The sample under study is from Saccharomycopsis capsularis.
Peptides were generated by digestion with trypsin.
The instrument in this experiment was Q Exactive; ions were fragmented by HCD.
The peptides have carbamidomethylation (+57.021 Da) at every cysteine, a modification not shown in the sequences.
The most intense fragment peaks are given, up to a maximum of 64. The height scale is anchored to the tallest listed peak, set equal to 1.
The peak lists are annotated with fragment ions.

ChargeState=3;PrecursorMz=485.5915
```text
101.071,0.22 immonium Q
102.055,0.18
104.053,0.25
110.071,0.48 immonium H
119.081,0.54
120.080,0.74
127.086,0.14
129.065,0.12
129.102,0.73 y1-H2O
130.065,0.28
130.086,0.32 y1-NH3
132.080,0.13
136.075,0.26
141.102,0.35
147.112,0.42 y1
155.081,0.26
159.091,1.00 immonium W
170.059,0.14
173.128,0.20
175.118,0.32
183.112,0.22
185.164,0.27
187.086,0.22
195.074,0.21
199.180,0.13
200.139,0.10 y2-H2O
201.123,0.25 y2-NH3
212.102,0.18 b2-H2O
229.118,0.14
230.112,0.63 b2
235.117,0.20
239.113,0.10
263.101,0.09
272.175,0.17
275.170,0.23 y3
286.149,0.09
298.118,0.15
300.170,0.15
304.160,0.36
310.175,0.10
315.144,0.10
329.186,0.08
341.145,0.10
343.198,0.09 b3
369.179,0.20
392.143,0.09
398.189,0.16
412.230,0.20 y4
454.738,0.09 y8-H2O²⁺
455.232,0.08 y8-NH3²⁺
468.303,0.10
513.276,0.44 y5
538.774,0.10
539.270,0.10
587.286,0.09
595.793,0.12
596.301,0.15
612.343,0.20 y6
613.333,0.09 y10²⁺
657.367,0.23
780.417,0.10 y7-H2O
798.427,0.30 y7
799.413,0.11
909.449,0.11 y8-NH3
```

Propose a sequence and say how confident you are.
TQLWQWVTHGAK - 0.99

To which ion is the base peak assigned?
m/z: 159.091 | Ion: immonium W | Description: the immonium ion of tryptophan

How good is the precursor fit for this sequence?
Calculated m/z 485.5895 implies an error of +4.1 ppm.

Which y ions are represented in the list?
y1, y3, y4, y5, y6, y7 and y10.